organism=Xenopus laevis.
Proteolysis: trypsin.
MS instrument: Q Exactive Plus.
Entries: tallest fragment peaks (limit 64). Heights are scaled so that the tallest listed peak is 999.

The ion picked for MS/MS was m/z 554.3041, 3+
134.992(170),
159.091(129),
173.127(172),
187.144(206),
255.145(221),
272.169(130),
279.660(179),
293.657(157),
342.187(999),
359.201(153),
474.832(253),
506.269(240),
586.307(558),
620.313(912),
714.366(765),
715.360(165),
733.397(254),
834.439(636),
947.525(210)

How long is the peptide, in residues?
14 amino acid residues.

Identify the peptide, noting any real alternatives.
RGQPFQITLNFSPR 0.99

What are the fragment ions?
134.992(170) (?),
159.091(129) (?),
173.127(172) (?),
187.144(206) (?),
255.145(221) (y(2)-NH3),
272.169(130) (y(2)),
279.660(179) (?),
293.657(157) (b(5)^2),
342.187(999) (b(3)),
359.201(153) (y(3)),
474.832(253) (?),
506.269(240) (y(4)),
586.307(558) (b(5)),
620.313(912) (y(5)),
714.366(765) (b(6)),
715.360(165) (?),
733.397(254) (y(6)),
834.439(636) (y(7)),
947.525(210) (y(8))